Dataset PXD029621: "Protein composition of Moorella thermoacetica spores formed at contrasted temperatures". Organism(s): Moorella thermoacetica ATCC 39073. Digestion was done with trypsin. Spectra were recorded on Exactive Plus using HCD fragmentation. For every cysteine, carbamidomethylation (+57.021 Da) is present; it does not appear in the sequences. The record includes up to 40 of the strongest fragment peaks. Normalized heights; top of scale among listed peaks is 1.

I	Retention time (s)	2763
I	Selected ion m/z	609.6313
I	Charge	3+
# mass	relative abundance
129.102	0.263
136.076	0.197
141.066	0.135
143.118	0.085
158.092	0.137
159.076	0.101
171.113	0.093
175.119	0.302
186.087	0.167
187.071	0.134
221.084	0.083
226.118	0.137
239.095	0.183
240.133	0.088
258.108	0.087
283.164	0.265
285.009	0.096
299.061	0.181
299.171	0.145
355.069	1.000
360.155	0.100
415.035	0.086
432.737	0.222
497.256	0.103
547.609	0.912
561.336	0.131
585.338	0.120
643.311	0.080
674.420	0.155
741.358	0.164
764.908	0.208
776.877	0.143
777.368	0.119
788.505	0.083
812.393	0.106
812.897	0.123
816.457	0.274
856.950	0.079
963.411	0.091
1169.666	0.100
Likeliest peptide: ADAAGRYEELADRFSR, probability 90%
Modified residues: none
Matched intensity: 44%
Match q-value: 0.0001
Measured neutral mass: 1825.872 Da
Order not fixed by the main ion series: A1-D2, A4-R6, Y7-E8, L10-D12, R13-S15
Fragment ions: 136.076 is immonium Y | 158.092 is y1-NH3+ | 159.076 is a2+ | 175.119 is y1+ | 187.071 is b2+ | 258.108 is b3+ | 283.164 is y4++ | 432.737 is y7++ | 497.256 is y8++ | 547.609 is y14+++ | 643.311 is y10++ | 741.358 is y12-NH3++ | 776.877 is y13-NH3++ | 812.393 is y14-NH3++ | 812.897 is y14-NH3++ isotope | 963.411 is b9+